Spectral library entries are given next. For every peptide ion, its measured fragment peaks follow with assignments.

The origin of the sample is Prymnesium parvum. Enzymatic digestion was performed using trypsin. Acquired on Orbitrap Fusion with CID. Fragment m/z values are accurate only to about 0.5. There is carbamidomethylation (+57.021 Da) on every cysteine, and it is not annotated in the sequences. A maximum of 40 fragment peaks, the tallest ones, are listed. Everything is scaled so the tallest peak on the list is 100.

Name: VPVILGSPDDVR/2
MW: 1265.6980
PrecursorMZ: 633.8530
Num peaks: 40
197.2 9 b2
257.1 4
274.2 41 y2
275.2 3
296.2 9 b3
310.3 15
381.2 12 a4
389.2 4 y3
409.3 26 b4
410.2 3 b4 isotope
423.3 18
480.2 3
494.4 12 a5
495.4 3
522.4 45 b5
523.4 9 b5 isotope
579.4 13 b6
584.3 21 y5-NH3 or y11 2+
585.0 5
601.3 21 y5
602.4 3 y5 isotope
616.3 5
624.8 13 precursor-H2O 2+
625.3 6
648.5 6 b7-H2O
666.4 6 b7
688.4 22 y6
689.3 4 y6 isotope
744.9 4
745.4 100 y7
746.4 28 y7 isotope
858.5 45 y8
859.4 20 y8 isotope
971.5 21 y9
972.5 12 y9 isotope
993.6 33 b10
994.4 10 b10 isotope
994.7 6
1070.6 8 y10
1071.6 5 y10 isotope
Est. probability: 0.99

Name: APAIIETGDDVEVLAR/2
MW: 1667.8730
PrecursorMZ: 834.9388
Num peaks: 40
282.2 10
325.2 26 a4
353.2 26 b4
359.2 20 y3
438.3 17 a5
458.3 15 y4
466.3 31 b5
482.3 7
587.3 23 y5
595.4 25 b6
678.4 16 b7-H2O
686.4 9 y6
687.5 8
696.5 25 b7
753.4 9 b8
799.2 6
800.0 9
801.4 13 y7
803.0 31
803.5 7
816.9 8
826.0 27 precursor-H2O 2+
826.4 21
916.5 19 y8
917.5 10 y8 isotope
973.5 76 y9
974.6 27 y9 isotope
983.4 9 b10
1074.6 69 y10
1075.6 39 y10 isotope
1082.6 8 b11
1131.5 7
1185.7 16
1186.6 9
1203.6 100 y11
1204.6 42 y11 isotope
1310.6 15 b13
1316.7 77 y12
1317.7 32 y12 isotope
1429.8 6 y13
Est. probability: 0.99